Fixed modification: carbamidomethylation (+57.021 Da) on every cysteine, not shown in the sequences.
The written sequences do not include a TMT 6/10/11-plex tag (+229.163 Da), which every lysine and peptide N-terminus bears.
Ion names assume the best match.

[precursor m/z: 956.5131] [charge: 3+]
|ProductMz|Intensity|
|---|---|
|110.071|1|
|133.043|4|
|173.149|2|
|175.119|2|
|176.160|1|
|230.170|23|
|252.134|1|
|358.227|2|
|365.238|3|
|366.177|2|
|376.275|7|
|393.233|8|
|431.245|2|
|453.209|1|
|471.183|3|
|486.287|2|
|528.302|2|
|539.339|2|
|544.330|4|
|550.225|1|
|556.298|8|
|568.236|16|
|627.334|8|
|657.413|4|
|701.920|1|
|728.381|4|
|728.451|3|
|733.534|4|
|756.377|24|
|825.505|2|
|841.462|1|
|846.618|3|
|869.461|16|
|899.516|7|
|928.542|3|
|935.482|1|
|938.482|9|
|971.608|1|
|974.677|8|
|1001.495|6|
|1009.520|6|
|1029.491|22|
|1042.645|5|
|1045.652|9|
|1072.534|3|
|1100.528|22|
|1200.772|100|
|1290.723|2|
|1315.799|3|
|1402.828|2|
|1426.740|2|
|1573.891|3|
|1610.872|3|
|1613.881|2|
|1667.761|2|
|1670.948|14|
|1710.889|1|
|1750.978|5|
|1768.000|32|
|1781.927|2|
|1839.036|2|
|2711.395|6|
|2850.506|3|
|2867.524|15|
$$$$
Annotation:
376.275	y1 +K
733.534	y2 +K
846.618	y3 +L
974.677	y4 +Q
1200.772	y6 +PE
1315.799	y7 +D
1402.828	y8 +S
701.920	y8++
1573.891	y10 +GN
1670.948	y11 +P
1768.000	y12 +P
1839.036	y13 +A
393.233	b1 +Y
556.298	b2 +Y
627.334	b3 +A
756.377	b4 +E
869.461	b5 +L
1029.491	b6 +C
1100.528	b7 +A
1667.761	b13
1750.978	y12-NH3
365.238	a1
528.302	a2
728.381	a4
841.462	a5
1001.495	a6
1072.534	a7
2867.524	precursor
252.134	PPG internal
366.177	PPGN internal
453.209	PPGNS internal
471.183	PGNSD internal
568.236	PPGNSD internal
728.451	EQLK internal
825.505	PEQLK internal
133.043	imm C(cam)
230.170	tag ion
Best match: YYAELCAPPGNSDPEQLKK
Probability correct: 0.99
Modified residues: only the fixed ones
Calculated mass: 2866.5144 Da
Share of listed intensity explained: 82%
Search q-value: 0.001
Source protein: Phosphopentomutase (PGM2, Q96G03)
Residues: 568-586
Organism: Homo sapiens
Precursor neutral mass: 2866.517 Da

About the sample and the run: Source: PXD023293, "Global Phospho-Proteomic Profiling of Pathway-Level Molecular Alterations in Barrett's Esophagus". Organism of origin: Homo sapiens. Recorded for this sample: material: esophageal biopsy; multiplexed: Barrett's esophagus, paired adjacent normal and non-Barrett's control biopsies. The digest was prepared with trypsin. Measurements were performed with Q Exactive HF-X as the instrument. Multiply charged fragments may be listed at their singly charged m/z, since the data were charge-deconvoluted.